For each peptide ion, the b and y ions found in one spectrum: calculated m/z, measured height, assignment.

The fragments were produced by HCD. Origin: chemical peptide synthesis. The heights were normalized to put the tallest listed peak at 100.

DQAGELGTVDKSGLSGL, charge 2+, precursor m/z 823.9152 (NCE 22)
132.102 7 y(1)
189.123 8 y(2)
244.093 55 b(2)
276.155 31 y(3)
315.130 29 b(3)
372.151 11 b(4)
389.239 4 y(4)
446.261 4 y(5)
501.194 37 b(5)
533.293 6 y(6)
573.822 1 y(12)²⁺
614.278 29 b(6)
629.799 4 b(13)²⁺
661.388 11 y(7)
666.854 1 y(14)²⁺
671.299 9 b(7)
686.341 9 b(14)²⁺
702.372 11 y(15)²⁺
729.857 14 b(15)²⁺
766.402 1 y(16)²⁺
772.347 9 b(8)
776.415 35 y(8)
871.416 5 b(9)
875.483 25 y(9)
976.531 24 y(10)
986.443 4 b(10)
1033.552 100 y(11)
1114.537 2 b(11)
1146.636 51 y(12)
1201.570 6 b(12)
1258.591 8 b(13)
1275.679 9 y(13)
1332.701 25 y(14)
1371.675 24 b(14)
1403.738 17 y(15)
1458.707 2 b(15)
1515.729 1 b(16)

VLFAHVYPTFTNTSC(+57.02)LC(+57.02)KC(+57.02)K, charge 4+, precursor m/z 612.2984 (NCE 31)
147.113 40 y(1)
213.160 62 b(2)
307.143 32 y(2)
478.212 24 y(7)²⁺
528.735 24 y(8)²⁺
539.579 9 y(13)³⁺
568.324 40 b(5)
585.757 46 y(9)²⁺
595.269 32 y(4)
636.281 61 y(10)²⁺
667.393 36 b(6)
672.643 51 y(16)³⁺
696.322 29 y(17)³⁺
708.353 21 y(5)
709.815 48 y(11)²⁺
745.345 60 y(18)³⁺
760.339 45 y(12)²⁺
767.360 10 b(19)³⁺
783.039 26 y(19)³⁺
808.865 100 y(13)²⁺
830.456 32 b(7)
868.384 28 y(6)
890.397 72 y(14)²⁺
926.459 23 b(16)²⁺
939.931 18 y(15)²⁺
955.416 31 y(7)
1056.464 24 y(8)
1170.506 23 y(9)

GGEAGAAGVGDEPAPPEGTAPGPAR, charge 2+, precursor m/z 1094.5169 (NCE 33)
115.050 4 b(2)
175.119 8 y(1)
244.093 7 b(3)
315.130 11 b(4)
343.209 4 y(3)
372.151 4 b(5)
443.188 15 b(6)
497.283 44 y(5)
514.226 12 b(7)
568.320 12 y(6)
571.247 10 b(8)
609.317 3 y(13)²⁺
669.368 4 y(7)
670.315 9 b(9)
726.389 26 y(8)
952.485 17 y(10)
971.406 5 b(12)
1049.537 100 y(11)
1120.575 8 y(12)
1139.496 3 b(14)
1217.627 89 y(13)
1346.670 25 y(14)
1461.697 6 y(15)
1518.718 45 y(16)
1617.787 6 y(17)
1674.808 12 y(18)
1745.845 6 y(19)

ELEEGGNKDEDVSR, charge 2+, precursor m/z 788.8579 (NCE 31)
175.119 34 y(1)
243.134 33 b(2)
262.151 21 y(2)
361.219 47 y(3)
538.752 47 y(10)²⁺
603.273 42 y(11)²⁺
605.289 37 y(5)
667.795 74 y(12)²⁺
720.316 57 y(6)
724.337 43 y(13)²⁺
848.411 22 y(7)
1019.475 21 y(9)
1076.497 100 y(10)
1205.539 60 y(11)
1334.582 29 y(12)